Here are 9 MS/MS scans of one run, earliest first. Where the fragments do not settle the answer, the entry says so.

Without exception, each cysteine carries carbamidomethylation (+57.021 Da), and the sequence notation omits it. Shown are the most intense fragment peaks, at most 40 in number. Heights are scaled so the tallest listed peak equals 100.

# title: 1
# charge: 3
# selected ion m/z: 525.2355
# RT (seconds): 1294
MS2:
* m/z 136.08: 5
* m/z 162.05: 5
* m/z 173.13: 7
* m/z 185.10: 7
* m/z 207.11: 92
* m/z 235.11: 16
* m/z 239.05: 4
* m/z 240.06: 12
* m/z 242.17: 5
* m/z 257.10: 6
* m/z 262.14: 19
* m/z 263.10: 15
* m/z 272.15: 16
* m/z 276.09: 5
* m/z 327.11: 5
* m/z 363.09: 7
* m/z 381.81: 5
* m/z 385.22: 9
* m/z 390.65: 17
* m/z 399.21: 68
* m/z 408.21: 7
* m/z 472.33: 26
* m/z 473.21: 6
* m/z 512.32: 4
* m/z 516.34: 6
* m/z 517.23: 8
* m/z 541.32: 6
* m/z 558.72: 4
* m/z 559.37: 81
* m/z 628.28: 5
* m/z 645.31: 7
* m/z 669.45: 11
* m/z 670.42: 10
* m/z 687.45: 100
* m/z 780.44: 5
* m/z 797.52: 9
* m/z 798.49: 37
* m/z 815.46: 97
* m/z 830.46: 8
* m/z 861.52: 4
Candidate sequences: {"TVYHAEEVQCDGR(+10.01)": "favoured, 65%"}
Fragment annotation: {"185.10": "y1", "242.17": "y2", "517.23": "y4", "645.31": "y5", "687.45": "y11^2+", "830.46": "b7", "628.28": "y5-NH3", "173.13": "a2", "136.08": "Imm-Y"}

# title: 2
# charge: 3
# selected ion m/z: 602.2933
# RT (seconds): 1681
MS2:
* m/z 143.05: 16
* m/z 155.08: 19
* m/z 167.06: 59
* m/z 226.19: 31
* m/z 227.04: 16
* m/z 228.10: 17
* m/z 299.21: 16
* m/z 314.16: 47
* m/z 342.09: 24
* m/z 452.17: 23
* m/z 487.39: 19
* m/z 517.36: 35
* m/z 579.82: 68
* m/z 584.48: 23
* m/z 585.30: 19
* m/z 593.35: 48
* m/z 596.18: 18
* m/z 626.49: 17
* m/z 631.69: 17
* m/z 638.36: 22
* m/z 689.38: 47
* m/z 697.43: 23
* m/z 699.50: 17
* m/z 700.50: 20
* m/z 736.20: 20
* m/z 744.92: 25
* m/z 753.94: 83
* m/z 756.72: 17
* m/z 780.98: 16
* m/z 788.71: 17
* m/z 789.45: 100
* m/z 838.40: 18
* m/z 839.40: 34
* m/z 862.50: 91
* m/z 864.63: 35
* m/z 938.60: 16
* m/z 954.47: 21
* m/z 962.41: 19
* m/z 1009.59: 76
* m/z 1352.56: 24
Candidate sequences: {"GAVAEDGDELR(+10.01)TEPEAK(+8.01)": "secure, 99%"}
Monoisotopic mass: 1803.8606 Da
Cleavages seen: 8 of 16
Order taken from the database: G1-A2, G7-E13, P14-E15
Fragment annotation: {"155.08": "y1", "226.19": "y2", "452.17": "y4", "631.69": "y11^2+", "689.38": "y12^2+", "753.94": "y13^2+", "789.45": "y14^2+", "839.40": "y15^2+", "228.10": "b3", "299.21": "b4", "744.92": "y13-H2O^2+"}

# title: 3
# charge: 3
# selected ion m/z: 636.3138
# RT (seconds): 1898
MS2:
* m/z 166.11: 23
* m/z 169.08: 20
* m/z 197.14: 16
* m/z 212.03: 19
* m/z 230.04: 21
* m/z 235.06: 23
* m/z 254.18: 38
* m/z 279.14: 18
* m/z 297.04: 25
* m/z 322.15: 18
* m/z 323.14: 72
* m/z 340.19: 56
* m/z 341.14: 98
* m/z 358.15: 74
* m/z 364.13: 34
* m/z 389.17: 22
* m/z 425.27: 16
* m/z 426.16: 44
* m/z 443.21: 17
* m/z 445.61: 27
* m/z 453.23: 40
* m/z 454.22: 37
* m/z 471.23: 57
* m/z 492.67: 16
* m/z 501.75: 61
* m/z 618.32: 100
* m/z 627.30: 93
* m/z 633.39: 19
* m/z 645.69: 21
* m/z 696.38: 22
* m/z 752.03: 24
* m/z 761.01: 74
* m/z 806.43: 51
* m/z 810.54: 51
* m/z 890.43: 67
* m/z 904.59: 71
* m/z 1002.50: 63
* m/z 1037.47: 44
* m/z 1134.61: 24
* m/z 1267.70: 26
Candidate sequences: {"VGMVETNSQDR(+10.01)PVDDVK(+8.01)": "probable, 85%"}
Monoisotopic mass: 1905.9221 Da
Cleavages seen: 7 of 16
Order taken from the database: G2-M3, N7-S8, Q9-D15, V16-K17
Fragment annotation: {"254.18": "y2", "364.13": "y9^3+", "645.69": "y11^2+", "696.38": "y12^2+", "761.01": "y13^2+", "810.54": "y14^2+", "904.59": "y16^2+", "752.03": "y13-H2O^2+"}

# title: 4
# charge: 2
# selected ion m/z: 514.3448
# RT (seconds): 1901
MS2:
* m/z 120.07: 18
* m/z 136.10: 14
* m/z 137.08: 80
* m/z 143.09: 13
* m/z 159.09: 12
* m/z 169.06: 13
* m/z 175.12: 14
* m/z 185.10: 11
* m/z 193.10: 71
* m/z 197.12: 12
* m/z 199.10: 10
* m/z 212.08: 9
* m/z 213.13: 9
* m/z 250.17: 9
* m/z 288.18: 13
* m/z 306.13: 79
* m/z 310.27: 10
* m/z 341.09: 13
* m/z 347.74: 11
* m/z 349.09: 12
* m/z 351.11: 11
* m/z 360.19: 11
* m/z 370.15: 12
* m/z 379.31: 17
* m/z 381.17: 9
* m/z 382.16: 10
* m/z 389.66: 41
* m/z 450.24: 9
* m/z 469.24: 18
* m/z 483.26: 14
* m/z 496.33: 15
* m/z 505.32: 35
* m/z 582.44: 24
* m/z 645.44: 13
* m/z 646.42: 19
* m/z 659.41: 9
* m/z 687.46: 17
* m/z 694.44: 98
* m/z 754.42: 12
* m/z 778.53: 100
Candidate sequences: {"K(+8.01)IPVLVQSK(+8.01)": "secure, 99%"}
Monoisotopic mass: 1026.6772 Da
Cleavages seen: 4 of 8
Order taken from the database: K1-I2, P3-V4, Q7-K9
Fragment annotation: {"370.15": "y3", "469.24": "y4", "582.44": "y5", "778.53": "y7", "389.66": "y7^2+", "250.17": "b2", "137.08": "y1-H2O", "505.32": "precursor-H2O^2+"}

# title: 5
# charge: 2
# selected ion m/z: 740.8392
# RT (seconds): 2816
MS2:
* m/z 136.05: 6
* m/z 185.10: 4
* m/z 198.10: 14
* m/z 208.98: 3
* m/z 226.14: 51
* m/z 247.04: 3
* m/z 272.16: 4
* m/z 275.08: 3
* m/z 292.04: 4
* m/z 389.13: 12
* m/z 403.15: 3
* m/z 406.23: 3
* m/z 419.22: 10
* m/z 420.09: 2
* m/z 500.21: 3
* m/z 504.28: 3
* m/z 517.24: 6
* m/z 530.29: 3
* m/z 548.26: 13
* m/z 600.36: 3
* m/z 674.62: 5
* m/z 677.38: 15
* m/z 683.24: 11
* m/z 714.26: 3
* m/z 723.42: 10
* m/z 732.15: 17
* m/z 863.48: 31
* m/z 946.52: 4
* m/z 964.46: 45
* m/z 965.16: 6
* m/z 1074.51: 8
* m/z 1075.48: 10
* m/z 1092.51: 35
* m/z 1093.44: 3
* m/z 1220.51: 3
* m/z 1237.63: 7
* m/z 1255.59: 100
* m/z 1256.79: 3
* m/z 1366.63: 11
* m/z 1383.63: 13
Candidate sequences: {"PQYQTWEEFSR(+10.01)": "secure, 99%"}
Monoisotopic mass: 1479.6658 Da
Cleavages seen: 10 of 10
Order taken from the database: none
Fragment annotation: {"185.10": "y1", "272.16": "y2", "419.22": "y3", "548.26": "y4", "677.38": "y5", "863.48": "y6", "964.46": "y7", "1092.51": "y8", "1255.59": "y9", "1383.63": "y10", "226.14": "b2", "389.13": "b3", "517.24": "b4", "530.29": "y4-H2O", "946.52": "y7-H2O", "1074.51": "y8-H2O", "1075.48": "y8-NH3", "1237.63": "y9-H2O", "1366.63": "y10-NH3", "683.24": "y10-H2O^2+", "208.98": "b2-NH3", "500.21": "b4-NH3", "600.36": "b5-H2O", "198.10": "a2", "732.15": "precursor-H2O^2+", "136.05": "Imm-Y", "420.09": "y3 isotope", "1093.44": "y8 isotope", "1256.79": "y9 isotope"}

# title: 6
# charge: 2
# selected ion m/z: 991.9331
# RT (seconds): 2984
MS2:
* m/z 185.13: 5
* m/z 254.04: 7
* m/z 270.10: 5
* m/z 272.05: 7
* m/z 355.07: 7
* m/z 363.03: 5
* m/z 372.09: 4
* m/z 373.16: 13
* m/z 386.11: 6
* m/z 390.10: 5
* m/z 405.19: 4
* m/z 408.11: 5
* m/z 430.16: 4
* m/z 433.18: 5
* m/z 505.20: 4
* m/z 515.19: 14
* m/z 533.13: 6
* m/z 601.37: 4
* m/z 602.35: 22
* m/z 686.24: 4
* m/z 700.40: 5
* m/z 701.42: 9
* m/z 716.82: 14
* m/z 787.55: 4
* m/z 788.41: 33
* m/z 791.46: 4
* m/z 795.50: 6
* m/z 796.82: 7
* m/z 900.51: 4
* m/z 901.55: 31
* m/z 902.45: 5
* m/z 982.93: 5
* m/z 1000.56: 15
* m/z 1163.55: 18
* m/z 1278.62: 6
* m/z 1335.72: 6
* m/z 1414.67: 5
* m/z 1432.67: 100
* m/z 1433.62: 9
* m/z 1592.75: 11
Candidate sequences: {"DSSTCPGDYVLSVSENSR(+10.01)": "secure, 99%"}
Monoisotopic mass: 1981.8563 Da
Cleavages seen: 12 of 17
Order taken from the database: D1-T4, N16-R18
Fragment annotation: {"386.11": "y3", "515.19": "y4", "602.35": "y5", "701.42": "y6", "788.41": "y7", "901.55": "y8", "1000.56": "y9", "1163.55": "y10", "1278.62": "y11", "1335.72": "y12", "1432.67": "y13", "716.82": "y13^2+", "1592.75": "y14", "796.82": "y14^2+", "254.04": "y2-H2O", "1414.67": "y13-H2O", "373.16": "b4-H2O", "533.13": "b5-H2O", "363.03": "a4", "982.93": "precursor-H2O^2+", "902.45": "y8 isotope", "1433.62": "y13 isotope"}

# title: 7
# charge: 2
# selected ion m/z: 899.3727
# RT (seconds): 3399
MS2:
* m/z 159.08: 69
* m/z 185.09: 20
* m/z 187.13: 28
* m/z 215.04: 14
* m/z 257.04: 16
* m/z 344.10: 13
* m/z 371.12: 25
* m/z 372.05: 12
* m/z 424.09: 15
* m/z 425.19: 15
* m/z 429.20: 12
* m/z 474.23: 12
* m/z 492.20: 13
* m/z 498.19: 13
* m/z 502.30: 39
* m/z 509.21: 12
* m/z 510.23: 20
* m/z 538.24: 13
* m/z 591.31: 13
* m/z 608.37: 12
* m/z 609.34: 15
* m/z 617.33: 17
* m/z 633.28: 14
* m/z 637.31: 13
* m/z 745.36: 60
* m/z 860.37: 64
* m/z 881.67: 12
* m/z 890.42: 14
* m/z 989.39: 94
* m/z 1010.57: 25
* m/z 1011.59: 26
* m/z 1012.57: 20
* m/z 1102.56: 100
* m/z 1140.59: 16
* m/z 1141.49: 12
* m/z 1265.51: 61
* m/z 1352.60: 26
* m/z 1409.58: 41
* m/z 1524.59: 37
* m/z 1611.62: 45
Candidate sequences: {"WSDGSYLEDQDMWR(+10.01)": "secure, 99%"}
Monoisotopic mass: 1796.7340 Da
Cleavages seen: 12 of 13
Order taken from the database: M12-W13
Fragment annotation: {"185.09": "y1", "502.30": "y3", "617.33": "y4", "745.36": "y5", "860.37": "y6", "989.39": "y7", "1102.56": "y8", "1265.51": "y9", "633.28": "y9^2+", "1352.60": "y10", "1409.58": "y11", "1524.59": "y12", "1611.62": "y13", "257.04": "b2-NH3", "371.12": "b3-H2O or y2", "890.42": "precursor-H2O^2+"}

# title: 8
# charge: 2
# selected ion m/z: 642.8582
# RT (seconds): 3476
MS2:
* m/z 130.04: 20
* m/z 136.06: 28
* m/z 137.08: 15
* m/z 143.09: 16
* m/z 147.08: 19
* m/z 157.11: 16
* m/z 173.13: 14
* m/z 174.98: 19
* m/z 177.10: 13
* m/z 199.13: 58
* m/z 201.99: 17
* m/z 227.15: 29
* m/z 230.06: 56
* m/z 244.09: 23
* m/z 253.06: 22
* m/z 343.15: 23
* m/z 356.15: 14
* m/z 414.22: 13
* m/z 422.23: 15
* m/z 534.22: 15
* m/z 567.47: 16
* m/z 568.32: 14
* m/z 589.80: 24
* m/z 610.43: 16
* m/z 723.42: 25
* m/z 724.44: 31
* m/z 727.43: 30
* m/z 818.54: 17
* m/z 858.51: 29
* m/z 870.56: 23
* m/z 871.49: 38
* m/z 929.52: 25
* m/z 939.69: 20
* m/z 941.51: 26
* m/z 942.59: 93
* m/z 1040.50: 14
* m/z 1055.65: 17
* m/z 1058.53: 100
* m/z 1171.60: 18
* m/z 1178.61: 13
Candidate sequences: {"IIEAMGFTGPLK(+8.01)": "secure, 99%"}
Monoisotopic mass: 1283.7039 Da
Cleavages seen: 6 of 11
Order taken from the database: G6-T8, G9-K12
Fragment annotation: {"422.23": "y4", "727.43": "y7", "858.51": "y8", "929.52": "y9", "1058.53": "y10", "1171.60": "y11", "227.15": "b2", "356.15": "b3", "1040.50": "y10-H2O", "199.13": "a2"}

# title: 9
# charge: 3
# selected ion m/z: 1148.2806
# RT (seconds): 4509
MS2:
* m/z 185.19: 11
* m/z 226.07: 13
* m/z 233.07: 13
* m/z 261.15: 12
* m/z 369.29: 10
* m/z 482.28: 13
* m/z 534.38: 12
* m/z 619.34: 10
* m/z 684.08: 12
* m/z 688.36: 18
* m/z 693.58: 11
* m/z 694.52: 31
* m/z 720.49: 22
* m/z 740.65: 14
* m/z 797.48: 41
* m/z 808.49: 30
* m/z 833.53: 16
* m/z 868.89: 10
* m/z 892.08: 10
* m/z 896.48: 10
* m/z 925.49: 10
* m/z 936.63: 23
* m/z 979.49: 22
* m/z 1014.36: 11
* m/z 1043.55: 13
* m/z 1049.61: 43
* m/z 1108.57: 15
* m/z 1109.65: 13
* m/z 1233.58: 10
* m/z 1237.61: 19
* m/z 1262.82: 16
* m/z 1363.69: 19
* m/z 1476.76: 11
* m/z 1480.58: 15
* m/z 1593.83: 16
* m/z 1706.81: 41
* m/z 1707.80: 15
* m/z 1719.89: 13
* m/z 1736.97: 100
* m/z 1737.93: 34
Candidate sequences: {"K(+8.01)GQVLSVCVEEENIIPYITNVLQNPDLALR(+10.01)": "secure, 99%"}
Monoisotopic mass: 3441.8297 Da
Cleavages seen: 19 of 29
Order taken from the database: K1-L5, S6-V7, C8-V9, P16-Y17, N20-V21, P25-D26, A28-L29
Fragment annotation: {"185.19": "y1", "369.29": "y3", "482.28": "y4", "694.52": "y6", "808.49": "y7", "936.63": "y8", "1049.61": "y9", "1262.82": "y11", "1363.69": "y12", "1476.76": "y13", "1736.97": "y15", "868.89": "y15^2+", "925.49": "y16^2+", "534.38": "b5", "720.49": "b7", "979.49": "b9", "1108.57": "b10", "1237.61": "b11", "619.34": "b11^2+", "684.08": "b12^2+", "1480.58": "b13", "1593.83": "b14", "797.48": "b14^2+", "1706.81": "b15", "1719.89": "y15-NH3", "1109.65": "b10 isotope", "1707.80": "b15 isotope", "1737.93": "y15 isotope"}

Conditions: The specimen is from Homo sapiens. SILAC-labelled HEK293 Flp-In T-REx cells, siRNA knockdown for 72 h, equal lysate amounts mixed, urea lysis, reduction/alkylation, tryptic in-solution digestion; Vanquish Neo UHPLC coupled to Orbitrap Ascend Tribrid. Recorded for this sample: strain: HEK293 Flp-In T-REx; material: whole cell lysate; medium: SILAC DMEM high glucose with 10% dialyzed FBS; time: 72 h after siRNA transfection; silac mix: TRABD siRNA versus non-targeting siRNA. Digestion was done with trypsin. Instrument: Orbitrap Ascend; fragmentation: HCD. Low-resolution MS/MS; allow 0.5 m/z on fragment masses.